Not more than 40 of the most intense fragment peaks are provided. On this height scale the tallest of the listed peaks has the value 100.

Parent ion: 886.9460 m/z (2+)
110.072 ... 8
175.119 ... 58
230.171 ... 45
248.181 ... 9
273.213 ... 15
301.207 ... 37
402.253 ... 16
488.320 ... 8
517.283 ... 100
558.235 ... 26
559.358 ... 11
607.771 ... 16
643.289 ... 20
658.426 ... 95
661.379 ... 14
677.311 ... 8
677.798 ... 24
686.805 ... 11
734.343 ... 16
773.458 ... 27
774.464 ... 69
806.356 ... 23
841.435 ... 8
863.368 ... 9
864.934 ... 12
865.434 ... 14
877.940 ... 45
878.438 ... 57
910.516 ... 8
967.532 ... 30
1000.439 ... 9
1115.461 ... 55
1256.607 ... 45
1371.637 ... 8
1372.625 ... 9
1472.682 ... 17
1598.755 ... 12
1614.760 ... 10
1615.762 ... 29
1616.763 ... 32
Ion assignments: 110.07: immonium H, 175.12: y1+, 230.17: intact tag, 273.21: a1+, 301.21: b1+, 402.25: b2+, 488.32: y4+, 517.28: b3+, 558.24: b8++, 559.36: y5+, 607.77: b9++, 643.29: b10++, 658.43: y6+, 677.31: b4+, 677.80: b11-H2O++, 686.81: b11++, 734.34: b12-H2O++, 773.46: y7+, 806.36: b5+, 877.94: precursor-H2O++, 878.44: precursor-NH3++, 910.52: y8+, 967.53: y9+, 1000.44: b7+, 1115.46: b8+, 1256.61: y11+, 1371.64: y12+, 1472.68: y13+
Top candidate: [+229.1629]-ATDC[+57.0215]EGHDVASLLR
Estimated probability: 99%
Modified residues: a TMT 6/10/11-plex tag on the N-terminus and carbamidomethylation on C4 | Precursor error: +2.7 ppm | Matched intensity: 79% | Protein: Hexokinase-1 (Hk1, P05708) | Location: 625-638 | Protein's organism: Rattus norvegicus | Observed mass: 1771.877 Da | Order not shown by the fragments: none

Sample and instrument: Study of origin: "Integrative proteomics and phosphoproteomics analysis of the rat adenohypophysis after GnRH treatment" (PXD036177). Organism(s): Rattus norvegicus. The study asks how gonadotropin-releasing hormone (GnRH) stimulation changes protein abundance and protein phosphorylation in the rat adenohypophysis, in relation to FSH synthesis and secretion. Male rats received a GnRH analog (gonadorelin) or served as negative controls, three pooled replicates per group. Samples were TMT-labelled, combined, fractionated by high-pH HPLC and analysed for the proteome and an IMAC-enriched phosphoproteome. Sample conditions: material: adenohypophysis; multiplexed conditions: negative control and GnRH (gonadorelin) treated. Cleaved with trypsin. Acquisition details: instrument Q Exactive HF, fragmentation HCD.